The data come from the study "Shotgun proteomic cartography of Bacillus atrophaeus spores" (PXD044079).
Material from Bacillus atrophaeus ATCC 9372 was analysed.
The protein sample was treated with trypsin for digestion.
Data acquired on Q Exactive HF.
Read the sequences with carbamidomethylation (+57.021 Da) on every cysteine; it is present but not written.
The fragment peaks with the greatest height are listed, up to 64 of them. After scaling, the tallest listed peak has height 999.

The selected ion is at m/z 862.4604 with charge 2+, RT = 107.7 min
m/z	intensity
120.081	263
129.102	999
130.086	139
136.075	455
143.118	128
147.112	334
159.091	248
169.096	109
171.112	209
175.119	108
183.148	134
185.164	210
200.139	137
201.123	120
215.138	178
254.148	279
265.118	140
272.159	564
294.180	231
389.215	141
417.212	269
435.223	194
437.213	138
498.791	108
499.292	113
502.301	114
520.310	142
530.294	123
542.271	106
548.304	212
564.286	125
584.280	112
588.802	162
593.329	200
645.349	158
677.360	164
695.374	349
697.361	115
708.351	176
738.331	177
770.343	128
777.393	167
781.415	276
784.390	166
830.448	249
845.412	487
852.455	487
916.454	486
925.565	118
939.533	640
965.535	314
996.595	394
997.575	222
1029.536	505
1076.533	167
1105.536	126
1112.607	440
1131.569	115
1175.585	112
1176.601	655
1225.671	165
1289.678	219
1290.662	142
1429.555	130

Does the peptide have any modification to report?
Yes, the peptide is modified: oxidation on M13.

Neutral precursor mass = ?
By the relation M = (m/z − 1.00728) × 2, M is 1722.906 Da.

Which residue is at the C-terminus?
Residue: lysine (K).

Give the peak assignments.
{"Imm-F": 120.081, "y1-H2O+": 129.102, "y1-NH3+": 130.086, "Imm-Y": 136.075, "a2+": 143.118, "y1+": 147.112, "b2+": 171.112, "LS internal": 201.123, "LT internal": 215.138, "b3-H2O+": 254.148, "TY internal": 265.118, "b3+": 272.159, "b4-H2O+": 417.212, "b4+": 435.223, "IAHD internal": 437.213, "a5+": 520.310, "b5-H2O+": 530.294, "b5+": 548.304, "y10++": 588.802, "y5+": 593.329, "y11++": 645.349, "b6-H2O+": 677.360, "b6+": 695.374, "y6+": 708.351, "y13++": 777.393, "y7-CH4SO+": 781.415, "precursor-CH4SO++": 830.448, "y7+": 845.412, "y8-CH4SO+": 852.455, "y8+": 916.454, "y9-CH4SO+": 965.535, "y9+": 1029.536, "y10-CH4SO+": 1112.607, "b10+": 1131.569, "y10+": 1176.601, "y11+": 1289.678}

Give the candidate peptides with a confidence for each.
GLTYLFIAHDLSM(+15.99)VK, high, 99%